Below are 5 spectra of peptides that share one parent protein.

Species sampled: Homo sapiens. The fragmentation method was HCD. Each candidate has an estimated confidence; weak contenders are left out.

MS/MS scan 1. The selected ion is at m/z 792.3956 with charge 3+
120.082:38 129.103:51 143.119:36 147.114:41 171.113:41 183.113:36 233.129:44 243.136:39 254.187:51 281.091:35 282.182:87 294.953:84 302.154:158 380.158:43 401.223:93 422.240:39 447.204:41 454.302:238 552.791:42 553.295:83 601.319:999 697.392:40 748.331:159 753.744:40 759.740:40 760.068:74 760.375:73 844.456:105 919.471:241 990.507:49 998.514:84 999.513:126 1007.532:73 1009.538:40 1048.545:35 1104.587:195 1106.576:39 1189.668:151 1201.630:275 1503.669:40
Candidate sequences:
1. GIMVIEMVDGEPPYFNEPPLK | 0.99
Fragment matches:
y1	147.114
y4	454.302
y6	697.392
y7	844.456
y8	1007.532
y9	1104.587
y9^2+	552.791
y10	1201.630
y10^2+	601.319
b2	171.113
b3	302.154
b4	401.223
y1-H2O	129.103
y8-NH3	990.507
a2	143.119
IE internal	243.136
PPYFNE internal	748.331
imm. F	120.082

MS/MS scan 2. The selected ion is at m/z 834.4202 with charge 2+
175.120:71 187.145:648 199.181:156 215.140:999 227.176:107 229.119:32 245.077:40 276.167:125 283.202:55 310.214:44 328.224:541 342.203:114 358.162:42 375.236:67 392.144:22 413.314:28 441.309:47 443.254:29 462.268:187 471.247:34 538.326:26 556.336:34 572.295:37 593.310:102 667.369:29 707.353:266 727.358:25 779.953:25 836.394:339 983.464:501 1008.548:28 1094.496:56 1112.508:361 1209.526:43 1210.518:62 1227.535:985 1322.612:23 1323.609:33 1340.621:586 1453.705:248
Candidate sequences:
1. TLLLDEFENMSVTR | 0.99
Fragment matches:
y1	175.120
y2	276.167
y3	375.236
y4	462.268
y5	593.310
y6	707.353
y7	836.394
y8	983.464
y9	1112.508
y10	1227.535
y11	1340.621
y12	1453.705
y12^2+	727.358
b2	215.140
b3	328.224
b4	441.309
b5	556.336
y9-H2O	1094.496
y10-H2O	1209.526
y10-NH3	1210.518
y11-H2O	1322.612
b3-H2O	310.214
b5-H2O	538.326
b6-H2O	667.369
a2	187.145
a4	413.314
LL-CO internal	199.181
LL internal	227.176
LD internal	229.119
DE internal	245.077
LLD internal	342.203
LDE internal	358.162
DEF internal	392.144
LLDE internal	471.247
y11-H2O M+1	1323.609

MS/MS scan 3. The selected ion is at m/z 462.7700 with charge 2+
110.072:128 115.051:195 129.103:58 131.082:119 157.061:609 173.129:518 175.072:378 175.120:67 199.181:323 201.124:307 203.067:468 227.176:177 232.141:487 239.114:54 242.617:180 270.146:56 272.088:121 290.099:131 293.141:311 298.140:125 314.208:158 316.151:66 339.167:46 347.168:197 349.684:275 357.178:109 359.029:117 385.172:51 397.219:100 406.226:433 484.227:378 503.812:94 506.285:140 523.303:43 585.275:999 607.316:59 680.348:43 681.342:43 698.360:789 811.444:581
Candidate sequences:
1. ILLTHDGR | 0.90
Fragment matches:
y1	175.120
y2	232.141
y3	347.168
y4	484.227
y4^2+	242.617
y5	585.275
y5^2+	293.141
y6	698.360
y6^2+	349.684
y7	811.444
y7^2+	406.226
b2	227.176
y6-H2O	680.348
y7-H2O^2+	397.219
a2	199.181
TH internal	239.114
imm. H	110.072

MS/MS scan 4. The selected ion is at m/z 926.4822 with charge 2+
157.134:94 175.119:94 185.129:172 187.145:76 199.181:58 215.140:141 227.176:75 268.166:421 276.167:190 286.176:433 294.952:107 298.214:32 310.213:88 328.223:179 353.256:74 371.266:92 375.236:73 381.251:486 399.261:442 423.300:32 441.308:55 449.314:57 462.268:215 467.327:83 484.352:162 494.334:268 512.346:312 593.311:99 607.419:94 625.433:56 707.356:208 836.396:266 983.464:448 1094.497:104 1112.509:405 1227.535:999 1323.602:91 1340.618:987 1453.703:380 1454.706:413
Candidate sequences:
1. ALTLLLDEFENMSVTR | 0.99
Fragment matches:
y1	175.119
y2	276.167
y3	375.236
y4	462.268
y5	593.311
y6	707.356
y7	836.396
y8	983.464
y9	1112.509
y10	1227.535
y11	1340.618
y12	1453.703
b2	185.129
b3	286.176
b4	399.261
b5	512.346
b6	625.433
y9-H2O	1094.497
y11-NH3	1323.602
b3-H2O	268.166
b4-H2O	381.251
b5-H2O	494.334
b6-H2O	607.419
a2	157.134
a4	371.266
a5	484.352
LT-CO internal	187.145
LL-CO internal	199.181
LT internal	215.140
LL internal	227.176
LTL-H2O internal	310.213
LTL internal	328.223
LTLL internal	441.308
y12 M+1	1454.706

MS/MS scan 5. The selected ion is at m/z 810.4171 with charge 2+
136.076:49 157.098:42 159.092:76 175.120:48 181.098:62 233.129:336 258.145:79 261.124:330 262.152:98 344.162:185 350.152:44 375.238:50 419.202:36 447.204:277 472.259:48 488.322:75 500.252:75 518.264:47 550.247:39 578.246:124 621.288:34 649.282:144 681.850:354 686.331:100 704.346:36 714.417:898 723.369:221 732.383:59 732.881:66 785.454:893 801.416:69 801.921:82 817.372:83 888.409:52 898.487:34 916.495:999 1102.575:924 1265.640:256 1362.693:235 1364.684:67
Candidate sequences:
1. VGTPYWMAPELISR | 0.99
Fragment matches:
y1	175.120
y2	262.152
y3	375.238
y4	488.322
y6	714.417
y7	785.454
y8	916.495
y9	1102.575
y10	1265.640
y11	1362.693
y11^2+	681.850
b2	157.098
b3	258.145
b5	518.264
b6	704.346
y8-H2O	898.487
y12-H2O^2+	723.369
b5-H2O	500.252
b6-H2O	686.331
b7-H2O	817.372
b8-H2O	888.409
p-H2O^2+	801.416
PY-CO internal	233.129
PY internal	261.124
YW internal	350.152
PYW internal	447.204
PYWM internal	578.246
PYWMA internal	649.282
imm. Y	136.076
imm. W	159.092
p-H2O^2+ M+1	801.921

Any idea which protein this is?
Serine/threonine-protein kinase PAK 4 (PAK4, O96013).

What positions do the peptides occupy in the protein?
ALTLLLDEFENMSVTR (81-96), TLLLDEFENMSVTR (83-96), ILLTHDGR (446-453), VGTPYWMAPELISR (476-489), GIMVIEMVDGEPPYFNEPPLK (502-522).

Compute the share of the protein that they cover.
Residue count: 59 covered of 591 total (10%).